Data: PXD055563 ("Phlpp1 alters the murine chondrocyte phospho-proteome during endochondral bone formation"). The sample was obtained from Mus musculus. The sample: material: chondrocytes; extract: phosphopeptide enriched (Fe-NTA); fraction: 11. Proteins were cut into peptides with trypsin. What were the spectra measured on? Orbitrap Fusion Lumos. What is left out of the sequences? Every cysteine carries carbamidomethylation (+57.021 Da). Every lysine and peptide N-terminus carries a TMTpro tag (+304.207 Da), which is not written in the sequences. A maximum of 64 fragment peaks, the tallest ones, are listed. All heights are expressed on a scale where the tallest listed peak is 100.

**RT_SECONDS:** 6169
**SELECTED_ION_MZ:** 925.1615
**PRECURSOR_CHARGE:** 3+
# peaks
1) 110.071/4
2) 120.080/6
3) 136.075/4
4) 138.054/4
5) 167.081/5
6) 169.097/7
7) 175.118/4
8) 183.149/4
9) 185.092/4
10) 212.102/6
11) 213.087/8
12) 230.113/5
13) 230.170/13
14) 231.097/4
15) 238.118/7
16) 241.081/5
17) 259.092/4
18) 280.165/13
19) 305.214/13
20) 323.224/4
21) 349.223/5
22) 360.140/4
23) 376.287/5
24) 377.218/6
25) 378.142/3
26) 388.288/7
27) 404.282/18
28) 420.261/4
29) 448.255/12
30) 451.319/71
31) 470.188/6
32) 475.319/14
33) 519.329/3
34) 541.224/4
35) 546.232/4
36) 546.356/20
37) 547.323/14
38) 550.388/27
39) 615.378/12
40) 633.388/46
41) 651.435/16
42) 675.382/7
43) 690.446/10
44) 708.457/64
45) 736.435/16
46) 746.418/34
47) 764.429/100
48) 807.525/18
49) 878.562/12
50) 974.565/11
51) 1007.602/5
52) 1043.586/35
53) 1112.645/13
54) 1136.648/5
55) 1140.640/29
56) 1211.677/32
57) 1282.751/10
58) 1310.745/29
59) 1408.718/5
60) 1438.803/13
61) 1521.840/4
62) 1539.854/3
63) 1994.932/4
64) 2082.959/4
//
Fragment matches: 451.319 = y1 | 550.388 = y2 | 651.435 = y3 | 708.457 = y4 | 807.525 = y5 | 878.562 = y6 | 1007.602 = y7 | 1136.648 = y8 | 404.282 = b1 | 475.319 = b2 | 546.356 = b3 | 633.388 = b4 | 764.429 = b5 | 974.565 = b7 | 1408.718 = b11 | 690.446 = y4-H2O | 615.378 = b4-H2O | 746.418 = b5-H2O | 1043.586 = b8-H3PO4 | 1140.640 = b9-H3PO4 | 1211.677 = b10-H3PO4 | 1310.745 = b11-H3PO4 | 1438.803 = b12-H3PO4 | 1539.854 = b13-H3PO4 | 376.287 = a1 | 736.435 = a5 | 169.097 = PA internal | 212.102 = QT-H2O internal | 213.087 = TE-H2O internal | 230.113 = QT internal | 231.097 = TE internal | 241.081 = EE-H2O internal | 259.092 = EE internal | 360.140 = TEE internal | 378.142 = PLS[+79.9663] internal | 546.232 = PLS[+79.9663]PA internal | 305.214 = tag ion
ID: VAASMPLS[+79.9663]PAVQTEEAVGTVK [secure]
Share of listed intensity explained: 80% | Backbone bonds with an ion: 15 of 20 | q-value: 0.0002 | Source protein: Histone-lysine N-methyltransferase 2B (Kmt2b, O08550) | Protein positions: 819-839 | Taxon: Mus musculus | Neutral mass: 2772.463 Da